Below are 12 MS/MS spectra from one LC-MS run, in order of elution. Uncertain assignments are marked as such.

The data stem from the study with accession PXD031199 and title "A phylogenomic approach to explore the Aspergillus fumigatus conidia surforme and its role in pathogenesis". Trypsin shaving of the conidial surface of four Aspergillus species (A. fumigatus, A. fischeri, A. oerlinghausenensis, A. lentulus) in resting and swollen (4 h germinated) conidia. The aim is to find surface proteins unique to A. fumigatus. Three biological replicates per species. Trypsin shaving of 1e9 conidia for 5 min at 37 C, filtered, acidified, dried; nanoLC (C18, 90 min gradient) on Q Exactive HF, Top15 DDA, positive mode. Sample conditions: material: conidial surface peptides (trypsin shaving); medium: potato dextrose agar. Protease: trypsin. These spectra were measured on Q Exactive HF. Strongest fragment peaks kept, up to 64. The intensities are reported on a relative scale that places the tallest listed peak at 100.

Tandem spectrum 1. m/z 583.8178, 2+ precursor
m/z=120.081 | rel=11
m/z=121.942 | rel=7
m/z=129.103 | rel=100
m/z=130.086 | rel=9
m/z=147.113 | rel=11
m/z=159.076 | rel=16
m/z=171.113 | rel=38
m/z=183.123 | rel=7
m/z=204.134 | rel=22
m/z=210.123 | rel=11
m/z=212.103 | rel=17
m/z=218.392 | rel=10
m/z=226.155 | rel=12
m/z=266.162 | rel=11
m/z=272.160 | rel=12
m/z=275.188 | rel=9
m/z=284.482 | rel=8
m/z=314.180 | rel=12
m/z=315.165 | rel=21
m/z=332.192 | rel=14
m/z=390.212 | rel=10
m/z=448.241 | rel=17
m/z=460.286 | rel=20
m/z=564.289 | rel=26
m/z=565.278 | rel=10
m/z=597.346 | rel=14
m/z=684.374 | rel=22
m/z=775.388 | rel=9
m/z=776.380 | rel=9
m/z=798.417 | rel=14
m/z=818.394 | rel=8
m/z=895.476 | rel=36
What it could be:
* IGTPNSHKQGK (secure, 99%)
Assigned peaks: {"147.113": "y1", "204.134": "y2", "332.192": "y3", "460.286": "y4", "597.346": "y5", "684.374": "y6", "798.417": "y7", "895.476": "y8", "448.241": "y8^2", "171.113": "b2", "272.160": "b3", "129.103": "y1-H2O", "130.086": "y1-NH3", "314.180": "y3-H2O", "315.165": "y3-NH3", "159.076": "internal GT", "212.103": "internal PN", "266.162": "internal HK", "564.289": "internal PNSHK"}

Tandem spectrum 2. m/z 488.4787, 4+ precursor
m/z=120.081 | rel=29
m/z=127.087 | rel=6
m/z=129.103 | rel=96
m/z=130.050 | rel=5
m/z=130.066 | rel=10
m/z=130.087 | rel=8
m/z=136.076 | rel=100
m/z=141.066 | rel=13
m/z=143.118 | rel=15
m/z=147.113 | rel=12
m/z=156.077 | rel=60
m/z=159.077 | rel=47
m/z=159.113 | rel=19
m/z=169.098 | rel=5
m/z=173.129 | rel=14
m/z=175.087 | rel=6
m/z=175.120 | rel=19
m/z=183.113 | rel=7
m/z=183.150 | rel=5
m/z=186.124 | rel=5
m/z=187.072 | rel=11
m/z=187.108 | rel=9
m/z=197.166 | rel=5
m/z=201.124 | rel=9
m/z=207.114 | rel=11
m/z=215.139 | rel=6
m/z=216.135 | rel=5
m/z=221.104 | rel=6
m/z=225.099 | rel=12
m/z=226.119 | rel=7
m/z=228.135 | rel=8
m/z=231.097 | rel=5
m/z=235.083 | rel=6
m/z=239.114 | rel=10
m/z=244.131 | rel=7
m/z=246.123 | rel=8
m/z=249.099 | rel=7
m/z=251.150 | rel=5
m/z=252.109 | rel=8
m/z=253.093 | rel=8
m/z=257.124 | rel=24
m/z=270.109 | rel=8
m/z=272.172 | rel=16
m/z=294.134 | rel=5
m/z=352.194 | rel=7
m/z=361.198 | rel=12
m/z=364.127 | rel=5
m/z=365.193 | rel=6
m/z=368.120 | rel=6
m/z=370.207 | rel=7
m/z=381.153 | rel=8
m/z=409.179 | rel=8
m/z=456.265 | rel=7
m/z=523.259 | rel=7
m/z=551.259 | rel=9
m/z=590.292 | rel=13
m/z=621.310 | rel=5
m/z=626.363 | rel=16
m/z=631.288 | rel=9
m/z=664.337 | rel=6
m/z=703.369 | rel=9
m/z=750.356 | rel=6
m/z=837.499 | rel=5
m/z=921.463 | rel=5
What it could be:
* DAYKDDHSVGIENHITH (probable, 90%)
Assigned peaks: {"156.077": "y1", "257.124": "y2", "370.207": "y3", "621.310": "y5", "750.356": "y6", "187.072": "b2", "239.114": "y2-H2O", "352.194": "y3-H2O", "159.077": "a2", "226.119": "internal SVG-H2O", "244.131": "internal SVG", "365.193": "internal NHI", "368.120": "internal DDH", "381.153": "internal ENH", "136.076": "Imm-Y"}

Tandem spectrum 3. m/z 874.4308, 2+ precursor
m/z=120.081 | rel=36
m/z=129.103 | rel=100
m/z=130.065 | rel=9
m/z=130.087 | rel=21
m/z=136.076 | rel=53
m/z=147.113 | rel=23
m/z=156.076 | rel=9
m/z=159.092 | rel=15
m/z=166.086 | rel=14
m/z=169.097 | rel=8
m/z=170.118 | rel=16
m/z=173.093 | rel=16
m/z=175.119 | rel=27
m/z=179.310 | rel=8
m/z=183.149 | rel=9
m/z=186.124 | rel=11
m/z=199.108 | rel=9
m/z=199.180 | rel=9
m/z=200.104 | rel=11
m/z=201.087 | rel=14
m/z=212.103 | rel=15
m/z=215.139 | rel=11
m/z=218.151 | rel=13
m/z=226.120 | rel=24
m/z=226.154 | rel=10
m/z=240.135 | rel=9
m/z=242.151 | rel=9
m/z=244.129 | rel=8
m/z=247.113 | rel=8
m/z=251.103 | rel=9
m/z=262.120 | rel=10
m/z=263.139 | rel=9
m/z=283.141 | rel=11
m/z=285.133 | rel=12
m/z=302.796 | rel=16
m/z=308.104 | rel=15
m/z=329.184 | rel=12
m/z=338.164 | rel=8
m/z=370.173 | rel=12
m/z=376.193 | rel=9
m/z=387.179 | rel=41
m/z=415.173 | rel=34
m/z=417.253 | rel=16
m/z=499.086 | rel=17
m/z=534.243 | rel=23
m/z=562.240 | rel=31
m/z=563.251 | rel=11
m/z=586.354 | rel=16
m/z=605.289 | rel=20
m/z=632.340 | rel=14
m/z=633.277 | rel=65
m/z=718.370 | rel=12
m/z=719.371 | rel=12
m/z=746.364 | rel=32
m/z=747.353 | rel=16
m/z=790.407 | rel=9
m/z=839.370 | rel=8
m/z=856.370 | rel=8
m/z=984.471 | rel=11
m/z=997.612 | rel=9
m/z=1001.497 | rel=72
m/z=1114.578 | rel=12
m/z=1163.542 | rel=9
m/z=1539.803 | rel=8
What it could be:
* GGYHFAIPNASSGAAQAK isolated at M+1 (secure, 99%)
Assigned peaks: {"147.113": "y1", "218.151": "y2", "417.253": "y4", "632.340": "y7", "719.371": "y8", "790.407": "y9", "1001.497": "y11", "1114.578": "y12", "415.173": "b4", "562.240": "b5", "633.277": "b6", "746.364": "b7", "129.103": "y1-H2O", "130.087": "y1-NH3", "329.184": "y3-NH3", "984.471": "y11-NH3", "387.179": "a4", "534.243": "a5", "718.370": "a7", "200.104": "internal AQ", "212.103": "internal PN", "283.141": "internal PNA", "285.133": "internal HF", "370.173": "internal PNAS", "120.081": "Imm-F", "136.076": "Imm-Y"}

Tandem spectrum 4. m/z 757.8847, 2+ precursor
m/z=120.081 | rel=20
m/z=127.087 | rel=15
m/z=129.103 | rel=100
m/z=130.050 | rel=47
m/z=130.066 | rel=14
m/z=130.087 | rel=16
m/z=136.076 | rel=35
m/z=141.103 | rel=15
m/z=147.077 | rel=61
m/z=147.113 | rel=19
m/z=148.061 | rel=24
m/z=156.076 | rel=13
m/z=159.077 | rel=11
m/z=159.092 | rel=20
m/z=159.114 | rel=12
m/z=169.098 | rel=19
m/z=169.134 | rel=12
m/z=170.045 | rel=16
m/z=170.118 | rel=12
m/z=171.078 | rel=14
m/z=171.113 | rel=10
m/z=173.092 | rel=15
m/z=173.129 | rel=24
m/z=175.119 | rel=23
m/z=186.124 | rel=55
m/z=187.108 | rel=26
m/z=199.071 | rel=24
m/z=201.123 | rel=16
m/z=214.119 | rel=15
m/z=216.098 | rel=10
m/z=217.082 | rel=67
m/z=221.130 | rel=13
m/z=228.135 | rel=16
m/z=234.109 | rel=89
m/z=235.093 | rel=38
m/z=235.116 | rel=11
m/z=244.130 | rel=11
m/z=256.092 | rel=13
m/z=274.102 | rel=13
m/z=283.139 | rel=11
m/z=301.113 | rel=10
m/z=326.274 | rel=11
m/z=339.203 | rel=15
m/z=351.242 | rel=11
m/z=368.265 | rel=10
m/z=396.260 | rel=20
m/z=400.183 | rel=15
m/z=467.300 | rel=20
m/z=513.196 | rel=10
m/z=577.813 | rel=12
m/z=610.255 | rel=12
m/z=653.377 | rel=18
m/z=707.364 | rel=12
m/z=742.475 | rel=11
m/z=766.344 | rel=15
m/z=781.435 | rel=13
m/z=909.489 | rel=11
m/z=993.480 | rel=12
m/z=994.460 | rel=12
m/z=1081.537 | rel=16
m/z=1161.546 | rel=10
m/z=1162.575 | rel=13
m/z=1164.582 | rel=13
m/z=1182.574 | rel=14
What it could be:
* KGPIAWQQGDTVSQ (secure, 99%)
Assigned peaks: {"147.077": "y1", "234.109": "y2", "186.124": "b2", "396.260": "b4", "467.300": "b5", "653.377": "b6", "781.435": "b7", "909.489": "b8", "1081.537": "b10", "130.050": "y1-NH3", "216.098": "y2-H2O", "217.082": "y2-NH3", "169.098": "b2-NH3", "1164.582": "b11-H2O", "368.265": "a4", "256.092": "internal GDT-H2O", "274.102": "internal GDT", "301.113": "internal QGD", "339.203": "internal GPIA", "159.092": "Imm-W"}

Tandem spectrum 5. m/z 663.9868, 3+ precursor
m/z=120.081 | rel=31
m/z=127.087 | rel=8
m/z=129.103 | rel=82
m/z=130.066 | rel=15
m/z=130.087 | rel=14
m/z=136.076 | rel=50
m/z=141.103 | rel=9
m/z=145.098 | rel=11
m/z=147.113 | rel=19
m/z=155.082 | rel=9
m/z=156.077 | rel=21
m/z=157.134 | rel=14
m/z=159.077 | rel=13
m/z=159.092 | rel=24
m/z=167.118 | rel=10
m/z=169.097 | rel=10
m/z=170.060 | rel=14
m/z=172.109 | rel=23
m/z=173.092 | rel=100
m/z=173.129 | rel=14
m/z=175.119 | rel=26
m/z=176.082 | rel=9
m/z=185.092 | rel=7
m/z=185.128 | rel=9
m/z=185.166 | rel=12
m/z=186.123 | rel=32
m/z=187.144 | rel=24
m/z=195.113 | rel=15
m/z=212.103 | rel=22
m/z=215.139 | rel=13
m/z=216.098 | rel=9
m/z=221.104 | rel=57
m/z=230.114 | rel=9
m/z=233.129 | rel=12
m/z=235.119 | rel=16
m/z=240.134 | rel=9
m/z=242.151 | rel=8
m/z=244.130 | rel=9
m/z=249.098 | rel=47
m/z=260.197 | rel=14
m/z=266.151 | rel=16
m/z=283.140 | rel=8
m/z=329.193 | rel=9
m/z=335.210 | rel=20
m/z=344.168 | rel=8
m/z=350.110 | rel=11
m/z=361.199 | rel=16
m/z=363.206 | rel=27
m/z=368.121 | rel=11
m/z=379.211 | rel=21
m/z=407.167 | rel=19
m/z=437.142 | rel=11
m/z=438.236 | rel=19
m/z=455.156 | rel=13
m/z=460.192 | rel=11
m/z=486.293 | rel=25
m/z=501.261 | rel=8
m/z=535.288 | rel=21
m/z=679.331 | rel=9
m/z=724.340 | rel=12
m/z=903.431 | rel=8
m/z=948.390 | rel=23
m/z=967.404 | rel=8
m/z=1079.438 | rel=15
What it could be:
* DDHSVGIENHITHPPPAPG (probable, 90%)
Assigned peaks: {"173.092": "y2", "244.130": "y3", "438.236": "y5", "535.288": "y6", "368.121": "b3", "455.156": "b4", "967.404": "b9", "155.082": "y2-H2O", "350.110": "b3-H2O", "437.142": "b4-H2O"}

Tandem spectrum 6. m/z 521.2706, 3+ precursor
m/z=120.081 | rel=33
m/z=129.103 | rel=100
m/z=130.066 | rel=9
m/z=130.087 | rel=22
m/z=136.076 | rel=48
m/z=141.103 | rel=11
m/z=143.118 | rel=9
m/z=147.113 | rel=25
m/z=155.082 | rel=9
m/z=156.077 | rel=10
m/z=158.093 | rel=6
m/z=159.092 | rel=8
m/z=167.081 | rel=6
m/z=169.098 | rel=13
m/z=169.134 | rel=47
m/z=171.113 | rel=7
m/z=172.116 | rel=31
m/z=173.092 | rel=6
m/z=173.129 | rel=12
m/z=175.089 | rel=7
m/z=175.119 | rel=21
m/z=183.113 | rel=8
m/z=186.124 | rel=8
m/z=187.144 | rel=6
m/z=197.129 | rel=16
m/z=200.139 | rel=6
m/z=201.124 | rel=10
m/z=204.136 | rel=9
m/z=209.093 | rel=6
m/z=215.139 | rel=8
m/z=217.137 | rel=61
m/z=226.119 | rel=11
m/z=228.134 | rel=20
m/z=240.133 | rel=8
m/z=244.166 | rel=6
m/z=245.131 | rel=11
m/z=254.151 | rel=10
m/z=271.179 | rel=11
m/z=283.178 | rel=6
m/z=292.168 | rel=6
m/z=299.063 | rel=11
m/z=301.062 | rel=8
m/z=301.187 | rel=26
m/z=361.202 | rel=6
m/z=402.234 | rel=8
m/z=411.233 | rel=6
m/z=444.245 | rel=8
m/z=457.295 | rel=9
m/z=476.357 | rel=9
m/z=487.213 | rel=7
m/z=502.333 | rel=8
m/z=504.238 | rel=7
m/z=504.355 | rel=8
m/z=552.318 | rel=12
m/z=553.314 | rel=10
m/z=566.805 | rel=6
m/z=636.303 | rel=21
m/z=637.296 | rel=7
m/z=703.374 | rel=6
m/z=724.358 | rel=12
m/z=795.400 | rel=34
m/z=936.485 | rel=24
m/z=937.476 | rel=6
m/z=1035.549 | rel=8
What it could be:
* GGLMAPVGGTYKEPGK (secure, 99%)
Assigned peaks: {"147.113": "y1", "204.136": "y2", "301.187": "y3", "361.202": "y6^2", "936.485": "y9", "1035.549": "y10", "228.134": "b3", "566.805": "b12^2", "129.103": "y1-H2O", "130.087": "y1-NH3", "186.124": "y2-H2O", "283.178": "y3-H2O", "703.374": "y6-H2O", "200.139": "a3", "254.151": "internal PVG", "136.076": "Imm-Y"}

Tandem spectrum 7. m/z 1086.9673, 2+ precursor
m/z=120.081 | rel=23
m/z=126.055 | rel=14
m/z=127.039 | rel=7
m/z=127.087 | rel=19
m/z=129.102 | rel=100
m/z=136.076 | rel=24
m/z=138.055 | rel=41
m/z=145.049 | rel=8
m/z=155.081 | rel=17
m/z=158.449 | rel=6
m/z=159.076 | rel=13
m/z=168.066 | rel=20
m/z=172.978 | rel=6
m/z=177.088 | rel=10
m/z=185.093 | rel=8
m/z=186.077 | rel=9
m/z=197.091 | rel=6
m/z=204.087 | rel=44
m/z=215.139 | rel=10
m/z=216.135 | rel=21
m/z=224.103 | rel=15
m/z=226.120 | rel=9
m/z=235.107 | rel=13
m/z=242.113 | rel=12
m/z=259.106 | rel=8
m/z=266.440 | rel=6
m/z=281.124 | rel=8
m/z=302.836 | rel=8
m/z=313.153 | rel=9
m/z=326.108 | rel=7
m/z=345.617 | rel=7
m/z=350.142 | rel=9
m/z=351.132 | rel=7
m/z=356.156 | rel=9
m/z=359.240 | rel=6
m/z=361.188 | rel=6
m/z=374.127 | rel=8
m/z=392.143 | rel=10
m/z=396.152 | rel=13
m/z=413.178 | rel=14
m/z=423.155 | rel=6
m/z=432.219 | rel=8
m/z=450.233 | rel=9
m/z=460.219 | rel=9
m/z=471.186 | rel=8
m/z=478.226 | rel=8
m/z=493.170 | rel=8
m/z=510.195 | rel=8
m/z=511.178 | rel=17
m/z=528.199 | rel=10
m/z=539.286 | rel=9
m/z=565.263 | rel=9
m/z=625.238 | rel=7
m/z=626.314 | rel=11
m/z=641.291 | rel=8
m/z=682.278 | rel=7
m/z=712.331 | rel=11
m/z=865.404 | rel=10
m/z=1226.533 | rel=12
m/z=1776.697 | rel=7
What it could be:
* GPSGNDGGNSAEIEFDSKYASA (probable, 90%)
Assigned peaks: {"177.088": "y2", "539.286": "y5", "626.314": "y6", "155.081": "b2", "242.113": "b3", "413.178": "b5", "528.199": "b6", "159.076": "y2-H2O", "224.103": "b3-H2O", "281.124": "b4-H2O", "396.152": "b5-NH3", "510.195": "b6-H2O", "511.178": "b6-NH3", "127.087": "a2", "356.156": "internal PSGN", "392.143": "internal EFD", "450.233": "internal SKYA", "471.186": "internal PSGND", "478.226": "internal FDSK", "120.081": "Imm-F", "136.076": "Imm-Y"}

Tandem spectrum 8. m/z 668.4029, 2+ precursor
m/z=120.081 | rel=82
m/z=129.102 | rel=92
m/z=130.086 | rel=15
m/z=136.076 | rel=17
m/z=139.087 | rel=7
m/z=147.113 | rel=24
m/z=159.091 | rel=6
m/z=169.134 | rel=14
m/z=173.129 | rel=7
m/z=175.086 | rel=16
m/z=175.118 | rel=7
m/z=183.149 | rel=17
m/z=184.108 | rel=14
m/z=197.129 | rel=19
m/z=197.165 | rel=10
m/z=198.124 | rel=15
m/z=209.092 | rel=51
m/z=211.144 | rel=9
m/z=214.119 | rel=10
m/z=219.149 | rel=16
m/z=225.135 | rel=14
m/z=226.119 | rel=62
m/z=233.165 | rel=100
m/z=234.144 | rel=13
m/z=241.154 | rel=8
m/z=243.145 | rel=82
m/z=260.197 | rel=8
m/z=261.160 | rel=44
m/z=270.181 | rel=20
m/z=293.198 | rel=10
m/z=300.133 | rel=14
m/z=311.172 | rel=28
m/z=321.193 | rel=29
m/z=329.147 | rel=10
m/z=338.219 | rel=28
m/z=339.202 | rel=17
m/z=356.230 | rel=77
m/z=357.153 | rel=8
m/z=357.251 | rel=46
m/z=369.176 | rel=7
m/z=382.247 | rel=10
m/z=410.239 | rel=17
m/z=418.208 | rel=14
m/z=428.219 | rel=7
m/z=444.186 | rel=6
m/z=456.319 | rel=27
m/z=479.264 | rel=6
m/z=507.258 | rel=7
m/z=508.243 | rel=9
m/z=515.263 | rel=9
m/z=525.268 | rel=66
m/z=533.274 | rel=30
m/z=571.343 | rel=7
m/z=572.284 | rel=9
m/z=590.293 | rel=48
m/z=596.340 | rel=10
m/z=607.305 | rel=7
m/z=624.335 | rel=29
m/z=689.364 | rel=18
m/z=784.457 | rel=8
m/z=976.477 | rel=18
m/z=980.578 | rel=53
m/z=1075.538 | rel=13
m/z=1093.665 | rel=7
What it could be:
* NKIPVNVDVPIK (secure, 99%)
Assigned peaks: {"147.113": "y1", "260.197": "y2", "357.251": "y3", "456.319": "y4", "571.343": "y5", "784.457": "y7", "980.578": "y9", "1093.665": "y10", "243.145": "b2", "356.230": "b3", "129.102": "y1-H2O", "130.086": "y1-NH3", "225.135": "b2-H2O", "226.119": "b2-NH3", "338.219": "b3-H2O", "339.202": "b3-NH3", "311.172": "internal PVN", "329.147": "internal NVD", "410.239": "internal PVNV", "525.268": "internal PVNVD", "624.335": "internal PVNVDV"}

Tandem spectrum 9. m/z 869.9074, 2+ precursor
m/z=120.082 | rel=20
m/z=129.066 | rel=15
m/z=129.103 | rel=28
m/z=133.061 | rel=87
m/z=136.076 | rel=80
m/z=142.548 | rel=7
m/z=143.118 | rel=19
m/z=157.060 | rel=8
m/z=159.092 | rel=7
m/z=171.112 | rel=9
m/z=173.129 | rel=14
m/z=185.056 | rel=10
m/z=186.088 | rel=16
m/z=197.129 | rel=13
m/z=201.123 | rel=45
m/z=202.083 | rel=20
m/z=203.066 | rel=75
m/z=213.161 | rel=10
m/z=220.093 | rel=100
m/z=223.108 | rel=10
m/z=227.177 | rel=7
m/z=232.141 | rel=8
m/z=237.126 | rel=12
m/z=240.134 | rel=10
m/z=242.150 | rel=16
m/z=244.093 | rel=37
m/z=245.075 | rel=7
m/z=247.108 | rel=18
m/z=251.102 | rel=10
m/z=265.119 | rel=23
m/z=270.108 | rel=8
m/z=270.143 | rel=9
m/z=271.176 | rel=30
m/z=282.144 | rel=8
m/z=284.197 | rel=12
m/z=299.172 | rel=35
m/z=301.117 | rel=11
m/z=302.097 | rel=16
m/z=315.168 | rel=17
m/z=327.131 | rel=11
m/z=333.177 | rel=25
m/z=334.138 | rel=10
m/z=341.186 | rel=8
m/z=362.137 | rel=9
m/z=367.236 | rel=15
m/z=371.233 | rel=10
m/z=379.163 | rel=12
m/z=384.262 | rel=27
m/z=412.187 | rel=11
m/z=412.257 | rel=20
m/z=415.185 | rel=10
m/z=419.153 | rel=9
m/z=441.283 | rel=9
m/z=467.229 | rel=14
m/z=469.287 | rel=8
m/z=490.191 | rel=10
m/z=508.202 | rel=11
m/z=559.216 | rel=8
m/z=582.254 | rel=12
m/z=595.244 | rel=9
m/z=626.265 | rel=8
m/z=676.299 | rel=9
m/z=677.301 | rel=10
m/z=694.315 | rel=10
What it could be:
* AGDYTSVDEGIGAGLLSN (probable, 85%)
Assigned peaks: {"133.061": "y1", "220.093": "y2", "333.177": "y3", "129.066": "b2", "244.093": "b3", "508.202": "b5", "595.244": "b6", "202.083": "y2-H2O", "203.066": "y2-NH3", "315.168": "y3-H2O", "490.191": "b5-H2O", "676.299": "b7-H2O", "143.118": "internal GI-CO", "171.112": "internal GI", "173.129": "internal LS-CO", "186.088": "internal GAG", "201.123": "internal LS", "227.177": "internal LL", "237.126": "internal YT-CO", "242.150": "internal IGA", "245.075": "internal DE", "247.108": "internal YT-H2O", "265.119": "internal YT", "284.197": "internal GLL", "299.172": "internal GIGA", "302.097": "internal DEG", "415.185": "internal DEGI", "136.076": "Imm-Y"}

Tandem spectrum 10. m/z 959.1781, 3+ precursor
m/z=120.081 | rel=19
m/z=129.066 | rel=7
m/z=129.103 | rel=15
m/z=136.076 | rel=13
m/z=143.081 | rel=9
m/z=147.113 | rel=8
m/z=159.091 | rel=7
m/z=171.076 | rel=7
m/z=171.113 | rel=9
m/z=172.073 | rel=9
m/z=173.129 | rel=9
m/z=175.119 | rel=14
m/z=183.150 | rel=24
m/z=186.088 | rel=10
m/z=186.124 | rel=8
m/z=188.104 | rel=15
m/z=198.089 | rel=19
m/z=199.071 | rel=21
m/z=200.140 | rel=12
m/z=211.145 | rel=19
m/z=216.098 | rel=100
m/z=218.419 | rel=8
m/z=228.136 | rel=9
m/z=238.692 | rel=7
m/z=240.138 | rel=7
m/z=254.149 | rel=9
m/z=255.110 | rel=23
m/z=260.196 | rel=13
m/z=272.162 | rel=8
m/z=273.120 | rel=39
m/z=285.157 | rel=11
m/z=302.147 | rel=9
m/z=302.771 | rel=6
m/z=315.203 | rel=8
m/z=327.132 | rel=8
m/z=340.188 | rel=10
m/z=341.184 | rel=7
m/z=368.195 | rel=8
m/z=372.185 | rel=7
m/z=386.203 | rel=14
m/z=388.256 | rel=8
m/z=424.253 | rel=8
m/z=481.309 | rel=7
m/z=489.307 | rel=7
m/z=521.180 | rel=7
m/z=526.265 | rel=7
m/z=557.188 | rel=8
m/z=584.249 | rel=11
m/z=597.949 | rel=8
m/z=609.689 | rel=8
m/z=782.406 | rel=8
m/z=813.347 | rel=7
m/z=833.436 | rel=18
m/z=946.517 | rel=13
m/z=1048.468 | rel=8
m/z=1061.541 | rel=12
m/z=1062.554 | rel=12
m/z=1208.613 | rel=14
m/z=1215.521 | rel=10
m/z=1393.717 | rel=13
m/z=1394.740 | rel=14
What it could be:
* NTGLANLNGISLNTVGKFDITENTQLK (probable, 90%)
Assigned peaks: {"147.113": "y1", "260.196": "y2", "388.256": "y3", "489.307": "y4", "833.436": "y7", "946.517": "y8", "1061.541": "y9", "1208.613": "y10", "1393.717": "y12", "216.098": "b2", "273.120": "b3", "386.203": "b4", "129.103": "y1-H2O", "198.089": "b2-H2O", "199.071": "b2-NH3", "255.110": "b3-H2O", "368.195": "b4-H2O", "188.104": "a2", "171.113": "internal GL", "172.073": "internal NG", "186.088": "internal AN", "186.124": "internal GK", "200.140": "internal NL-CO", "228.136": "internal NL", "254.149": "internal TGL-H2O", "272.162": "internal TGL", "285.157": "internal LNG", "372.185": "internal NGIS", "120.081": "Imm-F"}

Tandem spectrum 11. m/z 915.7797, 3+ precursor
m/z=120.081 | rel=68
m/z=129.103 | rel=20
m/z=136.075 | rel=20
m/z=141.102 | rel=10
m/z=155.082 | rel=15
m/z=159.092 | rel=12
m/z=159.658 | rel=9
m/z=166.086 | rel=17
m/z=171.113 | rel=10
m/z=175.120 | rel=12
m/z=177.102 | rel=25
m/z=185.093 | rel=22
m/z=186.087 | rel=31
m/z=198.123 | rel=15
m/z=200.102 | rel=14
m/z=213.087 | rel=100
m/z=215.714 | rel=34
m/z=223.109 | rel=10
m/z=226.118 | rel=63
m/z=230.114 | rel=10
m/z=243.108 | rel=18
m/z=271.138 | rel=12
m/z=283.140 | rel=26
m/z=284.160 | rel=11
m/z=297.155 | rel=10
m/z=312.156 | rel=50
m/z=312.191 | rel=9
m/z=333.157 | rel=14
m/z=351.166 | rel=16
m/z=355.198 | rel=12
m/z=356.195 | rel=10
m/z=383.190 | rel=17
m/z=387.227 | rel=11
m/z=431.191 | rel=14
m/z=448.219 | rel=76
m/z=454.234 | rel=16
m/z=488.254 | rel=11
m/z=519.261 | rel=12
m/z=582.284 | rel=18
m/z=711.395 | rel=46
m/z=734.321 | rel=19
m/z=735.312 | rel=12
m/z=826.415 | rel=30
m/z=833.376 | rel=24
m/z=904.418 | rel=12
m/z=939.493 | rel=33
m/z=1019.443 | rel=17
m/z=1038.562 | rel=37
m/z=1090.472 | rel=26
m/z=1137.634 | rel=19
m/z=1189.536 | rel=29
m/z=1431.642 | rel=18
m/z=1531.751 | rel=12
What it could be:
* D[Dehydrated]GVDVEHVADAVNAGVLGNANQVAPQGF (outside chance, 15%)
* DGVD[Dehydrated]VEHVADAVNAGVLGNANQVAPQGF (outside chance, 15%)
Assigned peaks (first sequence): {"166.086": "y1", "223.109": "y2", "351.166": "y3", "448.219": "y4", "519.261": "y5", "734.321": "b7", "833.376": "b8", "904.418": "b9", "1019.443": "b10", "1090.472": "b11", "1189.536": "b12", "1431.642": "b15", "333.157": "y3-H2O", "431.191": "y4-NH3", "226.118": "a3", "243.108": "internal NAG", "283.140": "internal PQG", "297.155": "internal APQ", "356.195": "internal AVNA", "120.081": "Imm-F"}

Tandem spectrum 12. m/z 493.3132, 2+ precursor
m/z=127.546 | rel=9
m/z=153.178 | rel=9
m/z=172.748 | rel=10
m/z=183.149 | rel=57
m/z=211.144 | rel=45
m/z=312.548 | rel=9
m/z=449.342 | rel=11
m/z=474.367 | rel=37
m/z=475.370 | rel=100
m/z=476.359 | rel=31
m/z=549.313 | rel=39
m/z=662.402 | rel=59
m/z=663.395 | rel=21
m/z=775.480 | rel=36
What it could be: no confident match